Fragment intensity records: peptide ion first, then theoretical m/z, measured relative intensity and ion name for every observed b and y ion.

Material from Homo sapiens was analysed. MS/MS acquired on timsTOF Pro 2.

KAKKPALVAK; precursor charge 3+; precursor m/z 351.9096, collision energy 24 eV
    (218.1499,24%) = y2
    (299.6998,13%) = y6(2+)
    (317.2183,51%) = y3
    (328.2343,33%) = b3
    (430.3024,46%) = y4
    (456.3293,14%) = b4
    (501.3395,34%) = y5
    (553.3820,34%) = b5
    (598.3923,100%) = y6
    (624.4191,30%) = b6
    (726.4872,18%) = y7
    (737.5032,24%) = b7
    (836.5717,6%) = b8

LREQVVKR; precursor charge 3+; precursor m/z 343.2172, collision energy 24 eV
    (270.1924,49%) = b2
    (303.2139,48%) = y2
    (399.2350,99%) = b3
    (402.2823,54%) = y3
    (457.7802,20%) = y7(2+)
    (501.3507,14%) = y4
    (527.2936,100%) = b4
    (629.4093,19%) = y5
    (758.4519,22%) = y6

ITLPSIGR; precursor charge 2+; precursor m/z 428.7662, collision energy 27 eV
    (232.1404,59%) = y2
    (345.2245,75%) = y3
    (432.2565,72%) = y4
    (529.3093,78%) = y5
    (625.3920,66%) = b6
    (642.3933,100%) = y6
    (743.4410,78%) = y7

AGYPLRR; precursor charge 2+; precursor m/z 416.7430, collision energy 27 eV
    (292.1292,49%) = b3
    (444.3041,47%) = y3
    (502.2660,75%) = b5
    (541.3569,100%) = y4
    (761.4417,45%) = y6

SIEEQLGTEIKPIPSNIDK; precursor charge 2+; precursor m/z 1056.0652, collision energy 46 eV
    (262.1397,33%) = y2
    (330.1660,100%) = b3
    (459.2086,45%) = b4
    (673.3515,54%) = y6
    (858.4203,75%) = b8
    (883.4883,15%) = y8
    (1011.5833,98%) = y9
    (1100.5470,15%) = b10
    (1124.6674,67%) = y10
    (1411.7792,90%) = y13
    (1438.7788,97%) = b13